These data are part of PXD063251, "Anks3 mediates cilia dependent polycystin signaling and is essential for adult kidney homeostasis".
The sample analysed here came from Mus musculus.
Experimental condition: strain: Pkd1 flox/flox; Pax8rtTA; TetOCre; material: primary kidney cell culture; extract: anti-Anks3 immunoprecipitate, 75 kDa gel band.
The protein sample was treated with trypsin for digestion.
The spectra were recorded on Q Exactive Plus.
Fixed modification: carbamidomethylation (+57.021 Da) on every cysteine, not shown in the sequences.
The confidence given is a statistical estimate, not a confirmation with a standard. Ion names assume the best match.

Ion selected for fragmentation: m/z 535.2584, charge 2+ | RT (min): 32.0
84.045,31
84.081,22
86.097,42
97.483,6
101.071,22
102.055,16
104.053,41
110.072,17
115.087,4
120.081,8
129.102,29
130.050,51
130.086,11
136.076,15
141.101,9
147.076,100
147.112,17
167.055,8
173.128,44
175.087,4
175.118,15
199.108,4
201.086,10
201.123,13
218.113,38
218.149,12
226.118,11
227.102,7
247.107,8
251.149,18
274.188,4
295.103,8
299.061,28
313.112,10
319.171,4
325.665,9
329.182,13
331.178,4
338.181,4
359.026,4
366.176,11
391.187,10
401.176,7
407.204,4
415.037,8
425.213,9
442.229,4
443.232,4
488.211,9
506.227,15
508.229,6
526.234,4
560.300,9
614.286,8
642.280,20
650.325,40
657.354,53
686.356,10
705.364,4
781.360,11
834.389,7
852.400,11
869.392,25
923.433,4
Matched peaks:
| m/z | ion |
|---|---|
| 147.076 | y1 +Q |
| 218.113 | y2 +A |
| 251.149 | b2 +LH |
| 338.181 | b3 +S |
| 425.213 | b4 +S |
| 650.325 | b6 +PQ |
| 325.665 | b6²⁺ |
| 781.360 | b7 +M |
| 391.187 | b7²⁺ |
| 852.400 | b8 +A |
| 923.433 | b9 +A |
| 130.050 | y1-NH3 |
| 201.086 | y2-NH3 |
| 407.204 | b4-H2O |
| 834.389 | b8-H2O |
| 226.118 | PQ internal |
| 84.045 | immonium Q-NH3 |
| 86.097 | immonium L/I |
| 101.071 | immonium Q |
| 104.053 | immonium M |
| 110.072 | immonium H |
Match: LHSSPQMAAQ (99%)
Modifications: none
Elemental formula: C44H72N14O15S
Precursor mass error: +0.0 ppm
Matched intensity: 48%
Bond coverage: 7 of 9
Source protein: Scinderin (Scin, Q60604)
Residues: 378-387
Organism: Mus musculus
Cleavage: one end was not made by the enzyme
Stretches of unproven order: L1-H2, P5-Q6